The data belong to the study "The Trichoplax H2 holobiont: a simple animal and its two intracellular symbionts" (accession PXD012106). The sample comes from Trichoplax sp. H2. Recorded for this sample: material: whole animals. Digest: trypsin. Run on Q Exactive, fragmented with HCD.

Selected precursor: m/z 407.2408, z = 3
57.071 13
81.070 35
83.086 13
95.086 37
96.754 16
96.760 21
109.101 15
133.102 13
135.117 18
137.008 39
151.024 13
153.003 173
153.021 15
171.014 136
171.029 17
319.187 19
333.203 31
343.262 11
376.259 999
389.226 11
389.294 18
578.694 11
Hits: not identified